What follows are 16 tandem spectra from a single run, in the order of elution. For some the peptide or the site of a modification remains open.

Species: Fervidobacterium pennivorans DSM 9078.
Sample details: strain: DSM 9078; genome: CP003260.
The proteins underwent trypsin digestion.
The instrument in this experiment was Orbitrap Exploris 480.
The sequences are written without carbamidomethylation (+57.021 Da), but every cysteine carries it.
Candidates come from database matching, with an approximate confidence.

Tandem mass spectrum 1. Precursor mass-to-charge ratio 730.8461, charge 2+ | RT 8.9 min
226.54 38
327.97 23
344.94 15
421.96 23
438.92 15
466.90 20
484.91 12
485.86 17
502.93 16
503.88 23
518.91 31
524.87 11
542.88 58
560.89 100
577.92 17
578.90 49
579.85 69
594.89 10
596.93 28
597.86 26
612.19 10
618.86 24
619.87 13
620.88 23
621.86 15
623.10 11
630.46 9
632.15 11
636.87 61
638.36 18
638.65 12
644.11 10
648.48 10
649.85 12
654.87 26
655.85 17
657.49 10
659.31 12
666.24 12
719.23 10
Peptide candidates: no confident match

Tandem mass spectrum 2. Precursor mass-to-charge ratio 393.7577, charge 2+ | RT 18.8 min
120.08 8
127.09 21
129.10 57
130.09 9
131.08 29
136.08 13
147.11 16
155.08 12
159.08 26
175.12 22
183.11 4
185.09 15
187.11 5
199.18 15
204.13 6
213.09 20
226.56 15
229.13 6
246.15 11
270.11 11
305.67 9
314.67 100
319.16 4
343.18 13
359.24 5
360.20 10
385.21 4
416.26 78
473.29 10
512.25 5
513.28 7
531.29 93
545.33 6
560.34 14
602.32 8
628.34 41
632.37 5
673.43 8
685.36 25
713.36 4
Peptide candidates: {"LILKDGK": "65%", "LLIKDGK": "20%"}
The I/L forms fit the peaks equally well.
Fragment ions for the leading candidate:
129.10  y1-H2O
147.11  y1
199.18  a2
560.34  y5
130.09  y1-NH3
673.43  y6
204.13  y2
187.11  y2-NH3
319.16  y3
Probable second peptide in the scan: TGPDGIAR, charge 2, m/z 393.71; its peaks: b2 159.08, y1 175.12, y2 246.15, y3 359.24, y4 416.26, y5 531.29, y6 628.34, y7 685.36

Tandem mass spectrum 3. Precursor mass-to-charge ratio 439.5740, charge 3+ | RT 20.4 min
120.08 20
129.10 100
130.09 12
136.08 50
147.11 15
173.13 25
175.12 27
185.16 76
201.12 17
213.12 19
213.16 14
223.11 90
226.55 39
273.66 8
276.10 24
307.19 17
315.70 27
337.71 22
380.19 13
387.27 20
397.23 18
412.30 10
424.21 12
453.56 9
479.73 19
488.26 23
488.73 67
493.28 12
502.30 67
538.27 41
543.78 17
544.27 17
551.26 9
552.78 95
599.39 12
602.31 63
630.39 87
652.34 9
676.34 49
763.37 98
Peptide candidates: {"LVEWDRTNRK": "95%"}
Fragment ions:
129.10  y1-H2O
552.78  y8^2
185.16  a2
602.31  y9^2
488.26  y7^2
337.71  y5^2
543.78  y8-H2O^2
544.27  y8-NH3^2
147.11  y1
213.16  b2
130.09  y1-NH3

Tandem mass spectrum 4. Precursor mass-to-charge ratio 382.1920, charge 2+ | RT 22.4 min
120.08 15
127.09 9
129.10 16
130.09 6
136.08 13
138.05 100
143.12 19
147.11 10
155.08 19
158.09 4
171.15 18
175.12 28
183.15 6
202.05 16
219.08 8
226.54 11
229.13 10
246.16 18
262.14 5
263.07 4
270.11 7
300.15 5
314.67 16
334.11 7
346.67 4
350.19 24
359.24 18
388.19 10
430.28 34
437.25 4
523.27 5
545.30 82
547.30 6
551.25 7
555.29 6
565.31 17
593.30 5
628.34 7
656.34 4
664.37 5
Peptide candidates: unassigned

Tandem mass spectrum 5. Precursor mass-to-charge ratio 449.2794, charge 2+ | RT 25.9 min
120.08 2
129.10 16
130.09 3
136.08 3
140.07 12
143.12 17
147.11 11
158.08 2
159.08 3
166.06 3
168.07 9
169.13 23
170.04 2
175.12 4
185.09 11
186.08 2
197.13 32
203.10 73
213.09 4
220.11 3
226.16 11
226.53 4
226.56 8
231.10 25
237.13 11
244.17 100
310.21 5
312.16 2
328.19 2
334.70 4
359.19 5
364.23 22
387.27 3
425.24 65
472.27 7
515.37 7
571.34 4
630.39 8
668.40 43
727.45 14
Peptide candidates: {"GLPDKVIR": "85%"}
Fragment ions:
364.23  y6^2
143.12  a2
727.45  y6
630.39  y5
515.37  y4
175.12  y1
387.27  y3

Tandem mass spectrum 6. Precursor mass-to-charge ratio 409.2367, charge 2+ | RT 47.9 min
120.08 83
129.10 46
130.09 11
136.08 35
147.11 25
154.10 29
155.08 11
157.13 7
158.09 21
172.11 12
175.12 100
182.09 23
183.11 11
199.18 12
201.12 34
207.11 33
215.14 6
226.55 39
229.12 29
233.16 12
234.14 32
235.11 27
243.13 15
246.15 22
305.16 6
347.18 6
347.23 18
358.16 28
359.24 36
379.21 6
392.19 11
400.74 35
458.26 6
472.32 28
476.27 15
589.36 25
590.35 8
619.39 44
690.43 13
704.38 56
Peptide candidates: {"IDLELSK": "75%", "LDIEISK": "20%"}
The I/L forms fit the peaks equally well.
Fragment ions for the leading candidate:
704.38  y6
129.10  y1-H2O
201.12  a2
234.14  y2
229.12  b2
358.16  int DLE
589.36  y5
147.11  y1
347.23  y3
476.27  y4
130.09  y1-NH3
458.26  y4-H2O
Probable second peptide in the scan: QAFLIAR, charge 2, m/z 409.75; its peaks: y1 175.12, y2 246.15, y3 359.24, y4 472.32, y5 619.39, y6 690.43

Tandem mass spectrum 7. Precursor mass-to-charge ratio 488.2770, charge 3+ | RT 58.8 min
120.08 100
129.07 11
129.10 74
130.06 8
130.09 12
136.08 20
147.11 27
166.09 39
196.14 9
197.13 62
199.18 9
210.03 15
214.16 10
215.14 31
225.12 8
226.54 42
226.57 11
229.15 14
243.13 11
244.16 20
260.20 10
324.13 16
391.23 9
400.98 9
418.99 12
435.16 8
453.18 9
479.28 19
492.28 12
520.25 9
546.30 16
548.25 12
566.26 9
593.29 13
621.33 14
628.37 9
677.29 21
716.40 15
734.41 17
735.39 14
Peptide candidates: {"VKILIDSTSDFPK": "85%"}
Fragment ions:
120.08  imm(F)
129.10  y1-H2O
147.11  y1
244.16  y2
479.28  b9^2
593.29  y5
130.09  y1-NH3
391.23  y3

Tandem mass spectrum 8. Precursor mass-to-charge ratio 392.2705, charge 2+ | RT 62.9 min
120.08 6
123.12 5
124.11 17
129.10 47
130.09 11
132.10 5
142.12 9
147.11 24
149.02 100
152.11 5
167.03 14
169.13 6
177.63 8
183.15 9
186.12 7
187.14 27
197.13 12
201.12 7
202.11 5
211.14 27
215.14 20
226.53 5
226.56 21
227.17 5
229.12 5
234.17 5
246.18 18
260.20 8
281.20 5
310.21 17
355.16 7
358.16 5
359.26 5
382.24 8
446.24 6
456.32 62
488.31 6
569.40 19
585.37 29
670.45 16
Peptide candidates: {"IPTLVLK": "80%"}
Fragment ions:
129.10  y1-H2O
211.14  b2
147.11  y1
670.45  y6
130.09  y1-NH3
183.15  a2
260.20  y2
359.26  y3

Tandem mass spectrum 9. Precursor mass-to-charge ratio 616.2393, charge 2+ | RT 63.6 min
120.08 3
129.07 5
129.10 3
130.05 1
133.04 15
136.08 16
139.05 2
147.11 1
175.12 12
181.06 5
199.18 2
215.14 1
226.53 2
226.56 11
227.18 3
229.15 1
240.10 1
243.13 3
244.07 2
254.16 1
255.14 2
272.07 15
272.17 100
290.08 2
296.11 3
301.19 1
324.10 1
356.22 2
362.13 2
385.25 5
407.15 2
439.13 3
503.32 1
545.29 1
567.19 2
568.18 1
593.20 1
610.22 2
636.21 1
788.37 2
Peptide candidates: not identified

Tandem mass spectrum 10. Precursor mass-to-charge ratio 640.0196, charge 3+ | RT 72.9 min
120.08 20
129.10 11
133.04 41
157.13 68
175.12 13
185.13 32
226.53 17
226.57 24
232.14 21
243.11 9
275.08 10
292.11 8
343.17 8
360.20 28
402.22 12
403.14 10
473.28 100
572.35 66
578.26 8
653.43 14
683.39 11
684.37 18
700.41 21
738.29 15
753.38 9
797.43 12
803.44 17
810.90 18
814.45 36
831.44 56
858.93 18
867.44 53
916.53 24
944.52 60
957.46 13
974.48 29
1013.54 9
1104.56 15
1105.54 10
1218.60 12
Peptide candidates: unknown

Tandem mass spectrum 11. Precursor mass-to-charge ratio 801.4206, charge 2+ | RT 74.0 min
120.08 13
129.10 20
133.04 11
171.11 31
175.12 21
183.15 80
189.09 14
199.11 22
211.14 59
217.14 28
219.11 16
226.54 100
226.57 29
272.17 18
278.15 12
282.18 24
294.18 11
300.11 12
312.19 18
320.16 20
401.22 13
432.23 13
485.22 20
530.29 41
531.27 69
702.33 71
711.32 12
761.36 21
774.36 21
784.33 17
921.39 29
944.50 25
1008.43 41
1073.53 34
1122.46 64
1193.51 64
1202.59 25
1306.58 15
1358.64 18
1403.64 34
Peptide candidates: no reliable match

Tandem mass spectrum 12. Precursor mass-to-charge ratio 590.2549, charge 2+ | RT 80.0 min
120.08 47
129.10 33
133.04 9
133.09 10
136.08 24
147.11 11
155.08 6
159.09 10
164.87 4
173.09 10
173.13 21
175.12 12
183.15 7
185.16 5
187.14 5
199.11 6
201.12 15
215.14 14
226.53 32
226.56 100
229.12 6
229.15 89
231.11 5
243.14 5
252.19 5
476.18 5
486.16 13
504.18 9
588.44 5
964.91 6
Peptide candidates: no reliable match

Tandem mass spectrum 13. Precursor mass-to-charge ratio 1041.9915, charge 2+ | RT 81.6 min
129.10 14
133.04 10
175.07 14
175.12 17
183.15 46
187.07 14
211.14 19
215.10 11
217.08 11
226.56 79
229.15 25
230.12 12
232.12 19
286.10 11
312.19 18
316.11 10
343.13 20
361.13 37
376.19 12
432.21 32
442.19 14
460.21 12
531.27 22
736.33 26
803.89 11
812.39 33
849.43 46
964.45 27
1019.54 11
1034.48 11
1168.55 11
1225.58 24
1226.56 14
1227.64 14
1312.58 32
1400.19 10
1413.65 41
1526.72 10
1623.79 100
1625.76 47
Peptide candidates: unassigned

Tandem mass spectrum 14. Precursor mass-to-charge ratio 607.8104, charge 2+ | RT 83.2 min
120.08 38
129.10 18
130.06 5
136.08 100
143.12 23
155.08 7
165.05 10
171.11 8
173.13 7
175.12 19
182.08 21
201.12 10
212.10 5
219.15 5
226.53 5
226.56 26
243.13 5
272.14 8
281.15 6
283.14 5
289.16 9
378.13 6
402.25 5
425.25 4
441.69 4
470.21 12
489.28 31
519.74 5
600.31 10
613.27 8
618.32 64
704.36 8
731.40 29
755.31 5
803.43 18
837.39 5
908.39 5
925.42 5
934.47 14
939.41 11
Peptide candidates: unassigned

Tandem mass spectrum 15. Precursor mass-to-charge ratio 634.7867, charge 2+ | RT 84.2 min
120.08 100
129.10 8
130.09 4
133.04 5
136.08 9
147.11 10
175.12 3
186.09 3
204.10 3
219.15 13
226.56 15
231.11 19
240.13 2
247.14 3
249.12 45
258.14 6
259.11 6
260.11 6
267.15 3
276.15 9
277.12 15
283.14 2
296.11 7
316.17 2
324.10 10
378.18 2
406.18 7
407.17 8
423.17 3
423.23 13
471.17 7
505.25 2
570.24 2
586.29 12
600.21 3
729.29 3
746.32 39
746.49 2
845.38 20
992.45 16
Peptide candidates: {"EFFVCYFEK": "99%"}
Fragment ions:
120.08  imm(F)
249.12  a2
746.32  y5
845.38  y6
992.45  y7
277.12  b2
219.15  int FV-CO
423.23  y3
586.29  y4
324.10  int CY
147.11  y1
136.08  imm(Y)
276.15  y2
129.10  y1-H2O
407.17  int FVC
471.17  int CYF
296.11  int CY-CO
406.18  b3-H2O
260.11  int VC
259.11  b2-H2O
258.14  y2-H2O
133.04  imm(C(cam))
130.09  y1-NH3
600.21  int CYFE
247.14  int FV
729.29  y5-NH3
423.17  int VCY
570.24  int FVCY
505.25  b4-H2O

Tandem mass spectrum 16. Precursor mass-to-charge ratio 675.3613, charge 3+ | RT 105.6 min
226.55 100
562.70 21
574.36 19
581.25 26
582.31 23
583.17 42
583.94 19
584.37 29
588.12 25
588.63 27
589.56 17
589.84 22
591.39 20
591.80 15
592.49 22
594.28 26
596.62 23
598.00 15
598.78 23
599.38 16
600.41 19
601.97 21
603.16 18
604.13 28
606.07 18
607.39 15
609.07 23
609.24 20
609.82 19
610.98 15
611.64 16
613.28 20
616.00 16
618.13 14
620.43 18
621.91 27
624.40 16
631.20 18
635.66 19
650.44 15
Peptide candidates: no confident match